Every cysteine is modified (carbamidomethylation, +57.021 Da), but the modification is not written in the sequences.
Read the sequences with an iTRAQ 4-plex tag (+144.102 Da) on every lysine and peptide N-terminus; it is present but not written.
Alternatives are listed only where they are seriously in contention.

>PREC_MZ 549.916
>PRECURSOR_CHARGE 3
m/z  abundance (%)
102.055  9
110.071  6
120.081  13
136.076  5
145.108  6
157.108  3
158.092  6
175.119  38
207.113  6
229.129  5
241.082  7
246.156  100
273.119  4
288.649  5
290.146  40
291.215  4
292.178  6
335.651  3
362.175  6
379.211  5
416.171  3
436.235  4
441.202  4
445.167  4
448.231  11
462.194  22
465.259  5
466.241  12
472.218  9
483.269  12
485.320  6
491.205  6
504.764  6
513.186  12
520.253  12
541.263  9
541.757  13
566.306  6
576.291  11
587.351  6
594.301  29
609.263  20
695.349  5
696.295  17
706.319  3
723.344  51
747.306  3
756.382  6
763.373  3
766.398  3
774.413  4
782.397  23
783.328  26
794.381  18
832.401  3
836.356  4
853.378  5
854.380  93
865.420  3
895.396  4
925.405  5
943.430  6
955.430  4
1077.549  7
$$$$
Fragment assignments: 175.12 is y1+ +R; 290.15 is y2+ +D; 462.19 is y4+ +GD; 609.26 is y5+ +F; 696.30 is y6+ +S; 783.33 is y7+ +S; 925.41 is y9+ +AA; 292.18 is b1+ +F; 379.21 is b2+ +S; 466.24 is b3+ +S; 594.30 is b4+ +Q; 723.34 is b5+ +E; 794.38 is b6+ +A; 865.42 is b7+ +A; 157.11 is y1-H2O+; 158.09 is y1-NH3+; 273.12 is y2-NH3+; 445.17 is y4-NH3+; 836.36 is y8-H2O+; 448.23 is b3-H2O+; 576.29 is b4-H2O+; 706.32 is b5-NH3+; 566.31 is a4+; 695.35 is a5+; 102.06 is E immonium; 120.08 is F immonium; 145.11 is whole tag
First choice: FSSQEAASSFGDDR, 99%
Elemental formula: C66[13C]3H102N19[15N]O27 | Calculated monoisotopic mass: 1646.7294 Da | Share of listed intensity explained: 48% | Bond coverage: 12 of 13 | Protein: Propionyl-CoA carboxylase alpha chain, mitochondrial (Pcca, Q91ZA3) | Protein positions: 240-253 | Organism: Mus musculus | Precursor neutral mass: 1646.726 Da | Stretches of unproven order: G11-D12

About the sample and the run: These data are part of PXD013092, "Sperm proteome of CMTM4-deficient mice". The sample is from Mus musculus. The sample: material: sperm; itraq mix: Cmtm4 knockout and wild type. Protease used: trypsin. The measurements were made on Q Exactive.